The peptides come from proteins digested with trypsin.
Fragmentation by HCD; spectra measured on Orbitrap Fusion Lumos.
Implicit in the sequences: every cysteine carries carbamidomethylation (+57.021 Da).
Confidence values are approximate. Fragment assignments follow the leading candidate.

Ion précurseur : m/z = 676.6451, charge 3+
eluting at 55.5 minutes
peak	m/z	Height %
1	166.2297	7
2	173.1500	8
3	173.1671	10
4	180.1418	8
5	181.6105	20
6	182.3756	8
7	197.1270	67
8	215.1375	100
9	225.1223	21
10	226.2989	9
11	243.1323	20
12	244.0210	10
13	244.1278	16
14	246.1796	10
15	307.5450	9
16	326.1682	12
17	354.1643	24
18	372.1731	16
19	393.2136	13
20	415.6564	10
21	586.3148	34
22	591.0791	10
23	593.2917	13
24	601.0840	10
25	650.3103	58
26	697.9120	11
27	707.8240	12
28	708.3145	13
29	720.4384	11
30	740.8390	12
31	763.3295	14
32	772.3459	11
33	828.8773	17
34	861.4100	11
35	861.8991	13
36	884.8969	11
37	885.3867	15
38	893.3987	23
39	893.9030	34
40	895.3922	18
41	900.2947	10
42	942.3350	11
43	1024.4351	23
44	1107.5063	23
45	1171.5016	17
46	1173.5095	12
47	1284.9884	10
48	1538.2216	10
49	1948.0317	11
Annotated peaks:
* 215.1375 = a2
* 650.3103 = y6
* 586.3148 = y6-CH4SO
* 893.9030 = y15 2+ iso1
* 354.1643 = b3-H2O
* 1107.5063 = y10-CH4SO
* 1024.4351 = y9
* 893.3987 = y15 2+
* 225.1223 = b2-H2O
* 243.1323 = b2
* 895.3922 = y8
* 1171.5016 = y10
* 828.8773 = y14 2+
* 244.1278 = internal DK
* 372.1731 = b3
* 763.3295 = y13-H2O 2+
* 393.2136 = y3
* 593.2917 = y5
* 246.1796 = y2
Best hit: EIELEDKFENMGAQ[Deamidated]M[Oxidation]VK
ID confidence: 95%
Modifications: deamidation on Q14 and oxidation on M15
Molecular formula: C86H138N20O32S2
Error: -4.6 ppm
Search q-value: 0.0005
Stretches of unproven order: E1-I2, L4-K7, N10-M11, A13-Q14, V16-K17